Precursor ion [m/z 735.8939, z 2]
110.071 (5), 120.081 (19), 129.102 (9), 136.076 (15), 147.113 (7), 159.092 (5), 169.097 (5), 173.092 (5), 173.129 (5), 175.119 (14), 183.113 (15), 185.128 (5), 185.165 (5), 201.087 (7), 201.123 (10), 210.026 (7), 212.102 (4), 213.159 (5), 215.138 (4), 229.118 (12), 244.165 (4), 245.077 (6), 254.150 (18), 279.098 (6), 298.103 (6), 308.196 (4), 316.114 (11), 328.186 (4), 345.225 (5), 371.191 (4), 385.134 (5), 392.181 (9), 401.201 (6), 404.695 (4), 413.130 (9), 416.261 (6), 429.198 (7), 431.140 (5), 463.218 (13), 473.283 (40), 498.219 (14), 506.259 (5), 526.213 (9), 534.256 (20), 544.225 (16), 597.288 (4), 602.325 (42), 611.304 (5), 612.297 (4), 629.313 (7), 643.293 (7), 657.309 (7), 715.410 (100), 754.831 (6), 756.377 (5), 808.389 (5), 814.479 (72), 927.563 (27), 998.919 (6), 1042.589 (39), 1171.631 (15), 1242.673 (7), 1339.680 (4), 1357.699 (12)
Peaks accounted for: [(173.092, "int AE-CO"), (175.119, "y1"), (185.165, "int LV-CO"), (201.087, "int AE"), (201.123, "a2"), (213.159, "int LV"), (229.118, "b2"), (245.077, "int ED"), (298.103, "int S[+27.9949]AE-H2O"), (316.114, "int S[+27.9949]AE"), (328.186, "int DLV"), (345.225, "y3"), (371.191, "int LEGA"), (401.201, "a4"), (416.261, "y4"), (429.198, "b4"), (431.140, "int S[+27.9949]AED"), (473.283, "y5"), (526.213, "b5-H2O"), (544.225, "b5"), (602.325, "y6"), (629.313, "a6"), (657.309, "b6"), (715.410, "y7"), (756.377, "b7"), (814.479, "y8"), (927.563, "y9"), (1042.589, "y10"), (1171.631, "y11"), (1242.673, "y12"), (1339.680, "y13-H2O"), (1357.699, "y13")]
Match: LS[+27.9949]AEDLVLEGAGLR (80%); alternatively [+27.9949]-LSAEDLVLEGAGLR (5%)
From protein: Laminin subunit gamma-1 (LAMC1, P11047); Position in protein: 590-603; Organism: Homo sapiens; Observed mass: 1469.773 Da

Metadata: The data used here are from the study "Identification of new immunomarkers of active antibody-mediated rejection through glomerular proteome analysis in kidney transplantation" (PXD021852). The sample analysed here came from Homo sapiens. Sample conditions: material: laser-microdissected glomeruli from FFPE kidney allograft biopsy. The peptides come from proteins digested with trypsin. Data were collected on Orbitrap Fusion Lumos.